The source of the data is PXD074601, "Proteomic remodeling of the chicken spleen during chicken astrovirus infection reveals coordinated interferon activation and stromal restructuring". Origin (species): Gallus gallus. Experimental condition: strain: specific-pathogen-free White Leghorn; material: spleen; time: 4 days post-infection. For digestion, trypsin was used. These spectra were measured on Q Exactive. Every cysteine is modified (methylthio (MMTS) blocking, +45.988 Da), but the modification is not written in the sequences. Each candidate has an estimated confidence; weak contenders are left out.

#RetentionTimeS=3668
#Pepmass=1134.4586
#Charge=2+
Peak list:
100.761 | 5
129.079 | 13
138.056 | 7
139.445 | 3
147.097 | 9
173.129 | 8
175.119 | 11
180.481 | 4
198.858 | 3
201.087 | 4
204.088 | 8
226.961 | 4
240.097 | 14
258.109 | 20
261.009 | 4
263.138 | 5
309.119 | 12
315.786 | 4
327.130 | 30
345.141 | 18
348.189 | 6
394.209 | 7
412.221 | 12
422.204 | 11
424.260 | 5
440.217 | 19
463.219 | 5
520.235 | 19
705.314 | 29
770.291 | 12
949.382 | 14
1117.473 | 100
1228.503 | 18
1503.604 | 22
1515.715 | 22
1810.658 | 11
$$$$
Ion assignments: 201.087 (AE internal), 240.097 (b2-H2O), 258.109 (b2), 327.130 (b3-H2O), 345.141 (b3), 348.189 (y3), 440.217 (b4-H2O), 463.219 (y4), 520.235 (y5), 705.314 (y7), 949.382 (y9), 1117.473 (y11), 1228.503 (y12-NH3), 1503.604 (y14), 1810.658 (y17)
Peptide: EQSICSAEEQPAEDGQGDSNK
P(correct): 0.99
Competing matches: none found
Molecular formula: C87H138N26O41S2
Calculated monoisotopic mass: 2266.8954 Da
Cleavages seen: 10 of 20
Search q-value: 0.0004
Protein's organism: Gallus gallus
Stretches of unproven order: E1-Q2, C5-A7, E8-Q10, P11-A12, E13-D14, G15-Q16, S19-K21